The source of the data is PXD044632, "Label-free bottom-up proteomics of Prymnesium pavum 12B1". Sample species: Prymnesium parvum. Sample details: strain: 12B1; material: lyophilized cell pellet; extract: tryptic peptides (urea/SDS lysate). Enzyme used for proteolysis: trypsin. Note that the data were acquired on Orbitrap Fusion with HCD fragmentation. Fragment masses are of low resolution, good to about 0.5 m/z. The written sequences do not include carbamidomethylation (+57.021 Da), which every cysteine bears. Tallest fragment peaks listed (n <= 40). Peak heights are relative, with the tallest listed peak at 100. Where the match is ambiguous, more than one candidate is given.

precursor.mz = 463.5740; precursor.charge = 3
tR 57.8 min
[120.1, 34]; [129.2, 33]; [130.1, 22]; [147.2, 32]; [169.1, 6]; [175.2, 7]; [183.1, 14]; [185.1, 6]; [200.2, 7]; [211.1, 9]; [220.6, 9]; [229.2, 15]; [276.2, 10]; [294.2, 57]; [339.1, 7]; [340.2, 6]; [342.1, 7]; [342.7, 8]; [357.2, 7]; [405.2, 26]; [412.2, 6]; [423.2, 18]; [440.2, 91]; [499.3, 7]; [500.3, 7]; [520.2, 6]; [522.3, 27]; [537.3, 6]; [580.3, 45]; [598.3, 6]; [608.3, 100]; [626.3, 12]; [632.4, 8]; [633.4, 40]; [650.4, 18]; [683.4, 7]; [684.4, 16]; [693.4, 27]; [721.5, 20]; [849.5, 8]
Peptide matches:
* EGDRPAIQVEFK: very high
PTMs: none; Elemental formula: C61H97N17O20; Error: -6.8 ppm; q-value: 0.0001; Neutral mass: 1387.700 Da; Order not shown by the fragments: E1-A6
What each peak is:
[120.1, 34] Imm-F; [129.2, 33] y1-H2O; [130.1, 22] unknown; [147.2, 32] y1; [169.1, 6] b2-H2O; [175.2, 7] unknown; [183.1, 14] unknown; [185.1, 6] unknown; [200.2, 7] unknown; [211.1, 9] unknown; [220.6, 9] unknown; [229.2, 15] unknown; [276.2, 10] y2-H2O; [294.2, 57] y2; [339.1, 7] unknown; [340.2, 6] unknown; [342.1, 7] unknown; [342.7, 8] unknown; [357.2, 7] unknown; [405.2, 26] y3-H2O; [412.2, 6] unknown; [423.2, 18] y3; [440.2, 91] b4-H2O; [499.3, 7] unknown; [500.3, 7] unknown; [520.2, 6] unknown; [522.3, 27] y4; [537.3, 6] b5-H2O; [580.3, 45] unknown; [598.3, 6] unknown; [608.3, 100] b6-H2O; [626.3, 12] b6; [632.4, 8] y5-H2O; [633.4, 40] y5-NH3; [650.4, 18] y5; [683.4, 7] unknown; [684.4, 16] unknown; [693.4, 27] unknown; [721.5, 20] b7-H2O; [849.5, 8] b8-H2O